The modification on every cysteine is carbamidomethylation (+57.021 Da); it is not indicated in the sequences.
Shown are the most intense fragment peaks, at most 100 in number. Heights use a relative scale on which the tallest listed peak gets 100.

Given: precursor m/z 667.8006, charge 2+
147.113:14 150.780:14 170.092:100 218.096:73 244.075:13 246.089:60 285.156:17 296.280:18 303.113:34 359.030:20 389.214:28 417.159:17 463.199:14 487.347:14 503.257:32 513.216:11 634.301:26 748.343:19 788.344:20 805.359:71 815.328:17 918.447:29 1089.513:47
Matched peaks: 147.113 is y1, 389.214 is y3, 503.257 is y4, 634.301 is y5, 748.343 is y6, 805.359 is y7, 918.447 is y8, 1089.513 is y10, 246.089 is b2, 303.113 is b3, 417.159 is b4, 788.344 is y7-17, 513.216 is b5-17, 815.328 is b8-17, 218.096 is a2, 285.156 is int. GNL
Call: NMGNLGNMNNQK
Chance of being right: 99%
Next best: none found
Mods: none
Formula: C51H87N19O19S2
Precursor mass error: -0.0 ppm
Intensity explained: 73%
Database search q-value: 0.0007
Residues the ladder does not order: N1-M2, N10-Q11

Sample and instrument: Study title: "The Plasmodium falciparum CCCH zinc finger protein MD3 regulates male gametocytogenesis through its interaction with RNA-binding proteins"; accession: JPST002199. Conditions of this sample: organism: Plasmodium falciparum. The peptides result from digestion with trypsin. The spectra were recorded with HCD fragmentation.